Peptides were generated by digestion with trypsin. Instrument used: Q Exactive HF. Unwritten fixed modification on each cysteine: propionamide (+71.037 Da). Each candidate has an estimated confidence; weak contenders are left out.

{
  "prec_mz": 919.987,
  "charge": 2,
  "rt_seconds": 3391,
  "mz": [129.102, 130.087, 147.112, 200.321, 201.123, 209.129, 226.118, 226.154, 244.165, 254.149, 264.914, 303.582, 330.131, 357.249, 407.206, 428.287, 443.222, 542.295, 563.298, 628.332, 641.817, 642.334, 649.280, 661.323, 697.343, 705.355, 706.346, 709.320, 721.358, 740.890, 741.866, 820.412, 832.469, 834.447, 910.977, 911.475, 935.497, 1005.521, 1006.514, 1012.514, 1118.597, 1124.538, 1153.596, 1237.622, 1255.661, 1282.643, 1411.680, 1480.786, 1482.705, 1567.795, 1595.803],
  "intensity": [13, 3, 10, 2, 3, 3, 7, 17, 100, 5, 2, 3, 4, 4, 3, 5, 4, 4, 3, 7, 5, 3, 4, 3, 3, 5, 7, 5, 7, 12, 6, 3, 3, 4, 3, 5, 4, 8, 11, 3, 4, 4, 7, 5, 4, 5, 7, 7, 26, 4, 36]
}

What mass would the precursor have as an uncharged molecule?
The neutral mass is 1837.959 Da, from (m/z − 1.00728) × 2.

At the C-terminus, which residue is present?
Lysine, written K.

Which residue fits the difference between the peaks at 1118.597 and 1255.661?
The spacing comes out at 137.064. That corresponds to histidine (H), residue mass 137.059.

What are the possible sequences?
{"ISASPQHLTAFEEAIPK": 0.99}

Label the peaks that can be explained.
244.165,y2
1595.803,b15
1482.705,b14
226.154,y2-H2O
129.102,y1-H2O
740.890,y13++
1006.514,b10
147.112,y1
1005.521,y9
226.118,PQ internal
1411.680,b13
706.346,b13++
1153.596,b11
721.358,b7
1480.786,y13
628.332,y11++
741.866,b14++
641.817,b12++
1282.643,b12
911.475,precursor-NH3++
428.287,y4
254.149,b3-H2O
834.447,b8
330.131,EEA internal
935.497,b9
1118.597,y10
1255.661,y11
357.249,y3
1567.795,y14
910.977,precursor-H2O++
697.343,b13-H2O++
201.123,b2
130.087,y1-NH3